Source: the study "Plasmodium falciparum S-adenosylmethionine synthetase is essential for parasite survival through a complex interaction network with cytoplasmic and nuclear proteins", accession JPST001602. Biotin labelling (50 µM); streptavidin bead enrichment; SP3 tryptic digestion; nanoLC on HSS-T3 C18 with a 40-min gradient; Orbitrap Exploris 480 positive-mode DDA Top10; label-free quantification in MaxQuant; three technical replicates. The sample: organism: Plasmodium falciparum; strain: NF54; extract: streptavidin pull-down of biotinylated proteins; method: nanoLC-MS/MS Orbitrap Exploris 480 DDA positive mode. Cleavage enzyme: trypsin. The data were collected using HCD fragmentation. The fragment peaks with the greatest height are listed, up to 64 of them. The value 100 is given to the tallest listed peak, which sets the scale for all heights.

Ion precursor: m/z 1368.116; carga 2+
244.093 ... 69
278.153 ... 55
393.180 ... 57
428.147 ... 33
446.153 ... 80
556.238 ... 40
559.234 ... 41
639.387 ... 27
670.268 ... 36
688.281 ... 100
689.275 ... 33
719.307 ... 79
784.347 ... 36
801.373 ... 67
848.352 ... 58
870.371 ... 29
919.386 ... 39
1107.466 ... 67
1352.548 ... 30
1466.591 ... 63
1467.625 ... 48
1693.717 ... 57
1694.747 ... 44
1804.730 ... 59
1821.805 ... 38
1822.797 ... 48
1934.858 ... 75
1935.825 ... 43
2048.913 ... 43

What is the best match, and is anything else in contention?
NESDIEIIQNLNNMSTAEYYDMK (99%)

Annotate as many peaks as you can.
- b2, 244.093
- y2, 278.153
- y3, 393.180
- b4-H2O, 428.147
- b4, 446.153
- y4, 556.238
- b5, 559.234
- b6-H2O, 670.268
- b6, 688.281
- y5, 719.307
- b7, 801.373
- y6, 848.352
- y7, 919.386
- y9, 1107.466
- y11, 1352.548
- y12, 1466.591
- y14, 1693.717
- y15-NH3, 1804.730
- y16, 1934.858

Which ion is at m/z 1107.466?
The ion y9 accounts for m/z 1107.466: the last 9 residues (STAEYYDMK), charge 1+.

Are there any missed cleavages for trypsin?
There are none.

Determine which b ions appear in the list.
b2, b4, b5, b6 and b7.